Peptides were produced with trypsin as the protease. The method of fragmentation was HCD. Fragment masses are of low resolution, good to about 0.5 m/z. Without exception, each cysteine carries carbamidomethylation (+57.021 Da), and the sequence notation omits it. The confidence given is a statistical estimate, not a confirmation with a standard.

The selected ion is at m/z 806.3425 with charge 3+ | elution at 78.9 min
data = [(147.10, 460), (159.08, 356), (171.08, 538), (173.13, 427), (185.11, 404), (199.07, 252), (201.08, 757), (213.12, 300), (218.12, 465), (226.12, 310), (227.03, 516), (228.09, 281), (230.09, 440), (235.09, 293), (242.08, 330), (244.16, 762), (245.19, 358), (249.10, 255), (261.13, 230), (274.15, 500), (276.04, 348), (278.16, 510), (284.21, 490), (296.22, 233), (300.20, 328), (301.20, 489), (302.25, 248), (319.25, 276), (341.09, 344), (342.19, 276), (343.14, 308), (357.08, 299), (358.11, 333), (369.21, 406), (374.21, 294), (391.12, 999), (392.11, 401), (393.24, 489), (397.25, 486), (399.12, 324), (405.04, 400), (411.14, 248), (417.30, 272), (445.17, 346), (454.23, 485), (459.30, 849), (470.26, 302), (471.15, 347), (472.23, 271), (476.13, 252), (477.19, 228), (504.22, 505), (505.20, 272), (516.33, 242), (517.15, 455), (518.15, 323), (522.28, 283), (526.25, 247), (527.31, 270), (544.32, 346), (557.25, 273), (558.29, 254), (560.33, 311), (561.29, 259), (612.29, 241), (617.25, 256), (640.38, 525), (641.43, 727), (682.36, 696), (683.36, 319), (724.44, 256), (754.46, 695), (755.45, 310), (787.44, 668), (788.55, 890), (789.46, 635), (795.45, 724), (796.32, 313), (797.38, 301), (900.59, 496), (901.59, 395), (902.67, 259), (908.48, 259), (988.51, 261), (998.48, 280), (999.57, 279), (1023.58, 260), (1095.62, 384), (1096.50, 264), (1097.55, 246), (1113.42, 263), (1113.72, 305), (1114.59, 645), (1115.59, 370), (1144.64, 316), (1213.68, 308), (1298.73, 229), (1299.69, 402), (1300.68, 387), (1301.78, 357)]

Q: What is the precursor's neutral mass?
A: It is 2416.006 Da, since (m/z − 1.00728) × 3 gives that value.

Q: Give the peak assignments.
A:
147.10  y1
261.13  y2-NH3
274.15  b2
278.16  y2
393.24  y3
522.28  y4
560.33  b10++
640.38  b11++
682.36  y5
683.36  y5 iso1
795.45  y6
796.32  y6 iso1
908.48  y7
988.51  b9-H2O
1023.58  y8

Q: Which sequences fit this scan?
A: ICVCDTGTVLCDDIICEDMK, probability 99%

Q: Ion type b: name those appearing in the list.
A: b2, b10 and b11.

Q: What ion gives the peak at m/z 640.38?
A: What appears at m/z 640.38 is b11++, namely the first 11 residues (ICVCDTGTVLC), charge 2+.